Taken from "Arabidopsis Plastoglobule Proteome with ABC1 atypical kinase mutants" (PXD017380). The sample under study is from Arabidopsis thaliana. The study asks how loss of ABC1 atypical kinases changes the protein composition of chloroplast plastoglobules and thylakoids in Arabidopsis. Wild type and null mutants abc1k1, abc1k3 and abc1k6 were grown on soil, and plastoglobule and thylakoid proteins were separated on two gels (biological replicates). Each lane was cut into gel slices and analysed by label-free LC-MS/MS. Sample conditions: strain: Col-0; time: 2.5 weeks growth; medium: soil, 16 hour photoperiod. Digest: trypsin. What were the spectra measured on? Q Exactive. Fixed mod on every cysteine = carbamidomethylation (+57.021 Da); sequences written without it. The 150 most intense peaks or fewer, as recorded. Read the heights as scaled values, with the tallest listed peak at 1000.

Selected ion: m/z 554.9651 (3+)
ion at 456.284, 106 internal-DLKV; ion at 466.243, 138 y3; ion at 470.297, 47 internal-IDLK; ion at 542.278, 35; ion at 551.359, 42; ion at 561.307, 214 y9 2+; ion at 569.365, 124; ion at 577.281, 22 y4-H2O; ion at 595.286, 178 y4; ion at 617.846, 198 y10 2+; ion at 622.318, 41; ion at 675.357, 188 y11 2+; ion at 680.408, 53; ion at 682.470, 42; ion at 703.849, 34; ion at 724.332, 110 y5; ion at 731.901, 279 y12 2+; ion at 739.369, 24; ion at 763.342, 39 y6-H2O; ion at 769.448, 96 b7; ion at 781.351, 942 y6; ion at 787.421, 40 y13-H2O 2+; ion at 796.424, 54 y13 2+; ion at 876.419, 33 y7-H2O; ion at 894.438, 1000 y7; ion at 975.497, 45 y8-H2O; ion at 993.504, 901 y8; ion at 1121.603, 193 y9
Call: AEIDLKVIGEEYQR, near certain
Chemical formula: C73H119N19O25 | Theoretical neutral mass: 1661.8625 Da | Precursor mass error: +6.6 ppm | Bonds covered: 11 of 13 | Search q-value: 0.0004 | Observed mass: 1661.873 Da